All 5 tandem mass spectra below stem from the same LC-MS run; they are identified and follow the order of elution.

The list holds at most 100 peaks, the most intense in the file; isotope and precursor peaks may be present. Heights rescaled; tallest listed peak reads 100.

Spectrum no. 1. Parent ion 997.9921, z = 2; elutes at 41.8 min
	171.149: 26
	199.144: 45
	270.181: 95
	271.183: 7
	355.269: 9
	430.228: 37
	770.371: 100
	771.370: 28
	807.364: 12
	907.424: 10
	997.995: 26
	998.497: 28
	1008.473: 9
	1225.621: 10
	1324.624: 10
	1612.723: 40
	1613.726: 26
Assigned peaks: 430.228: y4; 770.371: y7; 907.424: y8; 1008.473: y9; 1324.624: y12; 1612.723: y15; 199.144: b2; 270.181: b3; 1225.621: b12; 171.149: a2; 997.995: p++; 271.183: b3 13C; 771.370: y7 13C; 998.497: p++ 13C; 1613.726: y15 13C
Candidate peptides: {"VVAISSNSTQTHPQDGPEK": 0.90}
PTMs: none
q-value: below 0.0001
Protein: Thioredoxin domain-containing protein (CHLRE_17g715500v5, A8JDA2)
Location: 105-123

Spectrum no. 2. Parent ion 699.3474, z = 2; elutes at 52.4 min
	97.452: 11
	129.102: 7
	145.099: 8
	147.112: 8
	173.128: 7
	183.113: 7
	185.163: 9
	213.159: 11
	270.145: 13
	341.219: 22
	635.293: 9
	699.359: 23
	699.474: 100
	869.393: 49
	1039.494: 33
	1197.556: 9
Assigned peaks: 147.112: y1; 635.293: y6; 869.393: y8; 1039.494: y10; 1197.556: y12; 129.102: y1-H2O; 183.113: b2-H2O; 270.145: b3-H2O; 173.128: a2
Candidate peptides: {"LSSAGLYATQSGDK": 0.90}
PTMs: none
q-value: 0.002
Protein: DUF1963 domain-containing protein (CHLRE_12g527150v5, A0A2K3D4J3)
Location: 207-220

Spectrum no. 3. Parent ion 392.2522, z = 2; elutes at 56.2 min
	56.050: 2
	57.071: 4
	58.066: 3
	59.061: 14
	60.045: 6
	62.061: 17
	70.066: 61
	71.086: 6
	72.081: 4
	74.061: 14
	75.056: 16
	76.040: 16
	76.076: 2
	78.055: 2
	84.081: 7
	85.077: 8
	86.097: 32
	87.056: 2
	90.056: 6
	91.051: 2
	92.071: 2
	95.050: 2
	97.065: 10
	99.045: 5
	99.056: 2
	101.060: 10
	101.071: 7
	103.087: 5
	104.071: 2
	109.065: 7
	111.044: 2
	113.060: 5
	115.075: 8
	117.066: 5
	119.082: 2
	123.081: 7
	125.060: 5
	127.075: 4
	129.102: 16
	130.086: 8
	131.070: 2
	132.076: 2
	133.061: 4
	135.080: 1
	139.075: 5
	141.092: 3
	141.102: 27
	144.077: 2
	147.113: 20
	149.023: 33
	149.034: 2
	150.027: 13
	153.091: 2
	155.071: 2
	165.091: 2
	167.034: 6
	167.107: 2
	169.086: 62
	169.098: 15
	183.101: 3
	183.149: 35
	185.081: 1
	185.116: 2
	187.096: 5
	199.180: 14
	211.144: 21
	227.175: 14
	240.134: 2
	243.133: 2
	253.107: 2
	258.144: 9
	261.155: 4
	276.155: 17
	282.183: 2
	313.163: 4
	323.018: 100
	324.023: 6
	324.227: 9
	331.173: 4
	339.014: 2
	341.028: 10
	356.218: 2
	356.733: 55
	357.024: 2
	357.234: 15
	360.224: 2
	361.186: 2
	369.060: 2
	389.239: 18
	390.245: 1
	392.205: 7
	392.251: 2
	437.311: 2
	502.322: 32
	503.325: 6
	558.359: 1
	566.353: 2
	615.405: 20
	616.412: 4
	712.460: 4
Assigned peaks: 147.113: y1; 276.155: y2; 389.239: y3; 502.322: y4; 615.405: y5; 712.460: y6; 356.733: y6++; 169.098: b2; 282.183: b3; 129.102: y1-H2O; 130.086: y1-NH3; 258.144: y2-H2O; 141.102: a2; 392.251: p++; 324.227: internal PII; 356.218: internal ILE; 437.311: internal PIIL; 566.353: internal PIILE; 70.066: immonium P; 84.081: immonium K-NH3; 86.097: immonium L/I; 357.234: y6++ 13C; 390.245: y3 13C; 503.325: y4 13C; 616.412: y5 13C
Candidate peptides: {"APIILEK": 0.99}
PTMs: none
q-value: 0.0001
Protein: Elongation factor G, chloroplastic (CHLRE_02g076250v5, A0A2K3E076)
Location: 473-479

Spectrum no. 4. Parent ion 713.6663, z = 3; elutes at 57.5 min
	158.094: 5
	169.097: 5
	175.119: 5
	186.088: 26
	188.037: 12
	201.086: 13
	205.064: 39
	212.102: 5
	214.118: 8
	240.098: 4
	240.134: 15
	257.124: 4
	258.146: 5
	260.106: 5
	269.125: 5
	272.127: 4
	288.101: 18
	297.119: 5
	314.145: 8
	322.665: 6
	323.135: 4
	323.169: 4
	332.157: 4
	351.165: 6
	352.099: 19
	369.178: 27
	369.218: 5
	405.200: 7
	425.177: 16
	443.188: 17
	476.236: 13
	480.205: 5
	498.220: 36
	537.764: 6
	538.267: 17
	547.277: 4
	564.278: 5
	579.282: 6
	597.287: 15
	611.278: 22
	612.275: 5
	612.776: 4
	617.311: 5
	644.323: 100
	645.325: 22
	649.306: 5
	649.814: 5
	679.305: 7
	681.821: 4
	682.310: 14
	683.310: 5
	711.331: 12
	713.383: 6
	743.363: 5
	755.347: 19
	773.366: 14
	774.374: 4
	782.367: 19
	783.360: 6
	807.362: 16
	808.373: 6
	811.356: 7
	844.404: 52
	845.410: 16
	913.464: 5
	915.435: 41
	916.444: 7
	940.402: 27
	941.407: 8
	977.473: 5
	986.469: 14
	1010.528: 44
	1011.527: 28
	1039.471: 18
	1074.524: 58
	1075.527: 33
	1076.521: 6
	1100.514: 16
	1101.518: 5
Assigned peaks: 405.200: y3; 476.236: y4; 547.277: y5; 644.323: y6; 322.665: y6++; 773.366: y7; 844.404: y8; 915.435: y9; 986.469: y10; 1100.514: y11; 443.188: b5; 611.278: b7; 682.310: b8; 811.356: b9; 940.402: b10; 1039.471: b11; 258.146: y2-H2O; 755.347: y7-H2O; 240.098: b3-H2O; 297.119: b4-H2O; 425.177: b5-H2O; 783.360: a9; 158.094: internal GQ-CO; 169.097: internal PA; 186.088: internal GQ; 201.086: internal AE; 214.118: internal VN; 240.134: internal PAA; 257.124: internal AGQ; 314.145: internal GAGQ; 369.178: internal PAAE; 498.220: internal PAAEE; 597.287: internal PAAEEV; 323.169: y6++ 13C; 645.325: y6 13C; 683.310: b8 13C; 774.374: y7 13C; 845.410: y8 13C; 916.444: y9 13C; 941.407: b10 13C; 1101.518: y11 13C
Candidate peptides: {"EGAGQPAAEEVNAAAEPAAEEK": 0.99}
PTMs: none
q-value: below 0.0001
Protein: HP domain-containing protein (CHLRE_12g524400v5, A0A2K3D4C8)
Location: 83-104

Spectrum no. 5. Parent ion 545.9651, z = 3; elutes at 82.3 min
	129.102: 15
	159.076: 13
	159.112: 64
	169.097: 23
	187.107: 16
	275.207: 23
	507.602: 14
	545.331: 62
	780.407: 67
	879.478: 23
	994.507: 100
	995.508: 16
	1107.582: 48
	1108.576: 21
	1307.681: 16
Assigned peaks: 275.207: y2; 780.407: y7; 879.478: y8; 994.507: y9; 1107.582: y10; 187.107: b2; 129.102: y1-H2O; 169.097: b2-H2O; 159.112: a2; 159.076: internal SA; 995.508: y9 13C; 1108.576: y10 13C
Candidate peptides: {"VSAASLLDVSTTTDKK": 0.90}
PTMs: none
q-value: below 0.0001
Protein: Oxygen-evolving enhancer protein 2, chloroplastic (PSBP, P11471)
Location: 165-180

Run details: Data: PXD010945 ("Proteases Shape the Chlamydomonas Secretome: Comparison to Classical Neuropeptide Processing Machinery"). Taxon: Chlamydomonas reinhardtii. Experimental condition: material: soluble secretome of mating gametes; extract: SDS-PAGE gel slice, tryptic digest. The digestion used trypsin. Acquisition instrument: Orbitrap Fusion.